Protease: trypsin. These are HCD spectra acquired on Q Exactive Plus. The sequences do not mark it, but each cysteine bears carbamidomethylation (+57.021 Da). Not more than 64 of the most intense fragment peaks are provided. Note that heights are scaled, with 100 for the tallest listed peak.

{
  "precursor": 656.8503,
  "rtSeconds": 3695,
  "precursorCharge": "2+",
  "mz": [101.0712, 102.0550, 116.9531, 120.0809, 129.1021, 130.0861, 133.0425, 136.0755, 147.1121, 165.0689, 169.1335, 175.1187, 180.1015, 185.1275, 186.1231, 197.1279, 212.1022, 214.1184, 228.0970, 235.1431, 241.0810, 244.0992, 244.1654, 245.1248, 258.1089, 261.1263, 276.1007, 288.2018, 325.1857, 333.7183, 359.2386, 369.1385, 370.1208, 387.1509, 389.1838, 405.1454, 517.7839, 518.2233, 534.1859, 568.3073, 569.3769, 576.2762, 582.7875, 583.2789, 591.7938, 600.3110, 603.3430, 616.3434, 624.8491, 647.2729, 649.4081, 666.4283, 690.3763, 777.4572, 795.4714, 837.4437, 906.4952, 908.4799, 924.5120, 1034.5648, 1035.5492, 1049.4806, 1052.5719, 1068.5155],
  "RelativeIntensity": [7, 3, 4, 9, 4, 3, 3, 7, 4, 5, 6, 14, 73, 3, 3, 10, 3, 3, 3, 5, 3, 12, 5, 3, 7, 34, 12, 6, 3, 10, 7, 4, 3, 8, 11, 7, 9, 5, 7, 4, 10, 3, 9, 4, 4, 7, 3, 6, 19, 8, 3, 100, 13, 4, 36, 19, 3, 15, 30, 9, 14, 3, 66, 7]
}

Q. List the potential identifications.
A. IM[Oxidation]QEEPPLALR
P(correct): 0.99

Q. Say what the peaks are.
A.
101.07  Imm-Q
102.06  Imm-E
175.12  y1
185.13  LA internal
197.13  b2-CH4SO
258.11  QE internal
261.13  b2
276.10  M[Oxidation]Q internal
288.20  y2
325.19  b3-CH4SO
333.72  y6(2+)
359.24  y3
369.14  QEE-H2O internal
387.15  QEE internal
389.18  b3
405.15  M[Oxidation]QE internal
517.78  y9-H2O(2+)
518.22  b4
534.19  M[Oxidation]QEE internal
568.31  y10-CH4SO(2+)
569.38  y5
591.79  y10-NH3(2+)
600.31  y10(2+)
624.85  parent-CH4SO(2+)
647.27  b5
649.41  y6-NH3
666.43  y6
777.46  y7-H2O
795.47  y7
906.50  y8-H2O
924.51  y8
1034.56  y9-H2O
1035.55  y9-NH3
1052.57  y9
Probably mixed in: GSTCAFSESVLR, charge 2, m/z 657.31; its peaks: y5 603.34, y6 690.38, y7 837.44, y8 908.48, y9 1068.52